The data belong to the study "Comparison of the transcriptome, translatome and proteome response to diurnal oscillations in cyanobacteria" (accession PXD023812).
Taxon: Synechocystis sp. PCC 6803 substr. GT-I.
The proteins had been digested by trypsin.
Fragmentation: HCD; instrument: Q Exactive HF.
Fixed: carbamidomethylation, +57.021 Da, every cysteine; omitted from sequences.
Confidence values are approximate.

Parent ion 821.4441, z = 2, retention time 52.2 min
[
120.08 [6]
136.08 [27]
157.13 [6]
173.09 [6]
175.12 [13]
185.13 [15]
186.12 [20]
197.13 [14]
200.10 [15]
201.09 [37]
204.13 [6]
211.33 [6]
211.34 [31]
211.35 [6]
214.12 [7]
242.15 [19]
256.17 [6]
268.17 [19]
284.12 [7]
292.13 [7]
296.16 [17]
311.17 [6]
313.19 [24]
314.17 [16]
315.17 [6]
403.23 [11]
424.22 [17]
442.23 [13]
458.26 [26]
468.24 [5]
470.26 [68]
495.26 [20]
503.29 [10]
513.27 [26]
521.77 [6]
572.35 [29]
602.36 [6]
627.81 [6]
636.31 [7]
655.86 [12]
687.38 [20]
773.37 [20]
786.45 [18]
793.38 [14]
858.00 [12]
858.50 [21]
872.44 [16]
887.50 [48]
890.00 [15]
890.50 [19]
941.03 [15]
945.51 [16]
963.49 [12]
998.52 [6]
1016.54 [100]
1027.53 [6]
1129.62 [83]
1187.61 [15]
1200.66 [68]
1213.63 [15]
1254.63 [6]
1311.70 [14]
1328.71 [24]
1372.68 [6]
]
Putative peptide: EAIQAIETVDLNLGR, 0.99
Monoisotopic mass: 1640.8733 Da
Mass error: +0.2 ppm
Intensity explained: 56%
Bond coverage: 10 of 14
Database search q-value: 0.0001
Protein match: 2,3-bisphosphoglycerate-independent phosphoglycerate mutase (gpmI, P74507)
Residues: 408-422
Protein's organism: Synechocystis sp.
Neutral mass: 1640.874 Da
Labelled peaks: 175.12: y1, 572.35: y5, 687.38: y6, 786.45: y7, 887.50: y8, 1016.54: y9, 1129.62: y10, 1200.66: y11, 1328.71: y12, 201.09: b2, 314.17: b3, 442.23: b4, 513.27: b5, 998.52: y9-H2O, 1311.70: y12-NH3, 655.86: y12-H2O++, 296.16: b3-H2O, 424.22: b4-H2O, 495.26: b5-H2O, 173.09: a2, 157.13: AI-CO internal, 185.13: AI internal, 200.10: QA internal, 242.15: IQ internal, 313.19: AIQ internal